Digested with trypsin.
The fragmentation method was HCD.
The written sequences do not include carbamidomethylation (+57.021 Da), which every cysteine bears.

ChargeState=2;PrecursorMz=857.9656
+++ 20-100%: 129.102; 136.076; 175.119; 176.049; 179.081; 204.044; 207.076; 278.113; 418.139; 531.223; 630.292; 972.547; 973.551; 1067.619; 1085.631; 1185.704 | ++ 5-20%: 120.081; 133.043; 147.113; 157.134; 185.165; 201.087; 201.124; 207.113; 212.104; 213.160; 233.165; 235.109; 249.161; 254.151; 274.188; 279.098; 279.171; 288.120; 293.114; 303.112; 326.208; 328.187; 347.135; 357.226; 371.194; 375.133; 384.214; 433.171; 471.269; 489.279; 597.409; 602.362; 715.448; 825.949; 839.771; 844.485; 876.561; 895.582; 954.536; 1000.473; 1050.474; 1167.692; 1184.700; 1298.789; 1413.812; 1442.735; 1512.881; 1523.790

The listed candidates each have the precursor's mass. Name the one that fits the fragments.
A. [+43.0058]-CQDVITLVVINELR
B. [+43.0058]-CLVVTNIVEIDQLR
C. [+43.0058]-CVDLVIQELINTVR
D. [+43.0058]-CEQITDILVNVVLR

Which one? C, [+43.0058]-CVDLVIQELINTVR.

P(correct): 0.99
Explained peaks: 133.04 immonium C(cam), 175.12 y1, 176.05 a1, 185.17 internal LV-CO, 201.12 internal TV, 204.04 b1, 213.16 internal LV, 274.19 y2, 303.11 b2, 328.19 internal VDL, 357.23 y3-H2O, 371.19 internal IQE, 418.14 b3, 471.27 y4-H2O, 489.28 y4, 531.22 b4, 602.36 y5, 630.29 b5, 715.45 y6, 844.49 y7, 954.54 y8-H2O, 972.55 y8, 973.55 y8 isotope, 1000.47 b8, 1067.62 y9-H2O, 1085.63 y9, 1184.70 y10, 1185.70 y10 isotope, 1523.79 b13-NH3